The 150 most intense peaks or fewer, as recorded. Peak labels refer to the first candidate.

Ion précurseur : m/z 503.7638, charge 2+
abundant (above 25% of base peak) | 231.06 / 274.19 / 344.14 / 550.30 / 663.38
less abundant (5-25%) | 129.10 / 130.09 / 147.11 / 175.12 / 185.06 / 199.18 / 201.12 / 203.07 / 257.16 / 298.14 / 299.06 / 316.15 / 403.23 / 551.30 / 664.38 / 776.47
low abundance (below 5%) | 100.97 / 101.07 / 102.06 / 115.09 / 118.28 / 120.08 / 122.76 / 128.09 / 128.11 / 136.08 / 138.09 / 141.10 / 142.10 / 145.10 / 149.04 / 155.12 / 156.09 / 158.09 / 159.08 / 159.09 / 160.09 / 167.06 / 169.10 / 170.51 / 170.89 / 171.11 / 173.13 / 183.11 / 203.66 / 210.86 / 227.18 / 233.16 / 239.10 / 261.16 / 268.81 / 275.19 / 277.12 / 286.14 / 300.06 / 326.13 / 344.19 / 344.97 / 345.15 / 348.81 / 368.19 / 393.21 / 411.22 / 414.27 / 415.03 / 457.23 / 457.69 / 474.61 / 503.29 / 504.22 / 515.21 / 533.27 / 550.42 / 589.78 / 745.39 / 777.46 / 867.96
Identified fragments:
175.12,y1+
274.19,y2+
403.23,y3+
550.30,y4+
663.38,y5+
776.47,y6+
231.06,b2+
344.14,b3+
457.23,b4+
158.09,y1-NH3+
257.16,y2-NH3+
533.27,y4-NH3+
326.13,b3-H2O+
203.07,a2+
316.15,a3+
199.18,internal LI-CO
227.18,internal LI
233.16,internal IF-CO
261.16,internal IF
277.12,internal FE
102.06,Imm-E
120.08,Imm-F
275.19,y2+ iso1
345.15,b3+ iso1
551.30,y4+ iso1
664.38,y5+ iso1
Possible sequences:
* DDLIFEVR [very strong, 99%]
PTMs: none
Formula: C45H71N11O15
Theoretical neutral mass: 1005.5131 Da
Matched intensity: 73%
Backbone bonds with an ion: 6 of 7
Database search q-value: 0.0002
Order taken from the database: none

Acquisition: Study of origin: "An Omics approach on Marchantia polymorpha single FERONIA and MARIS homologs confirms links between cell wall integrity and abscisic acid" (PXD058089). Biological source: Marchantia polymorpha. The proteins had been digested by trypsin. Fragmentation: HCD; instrument: Q Exactive Plus.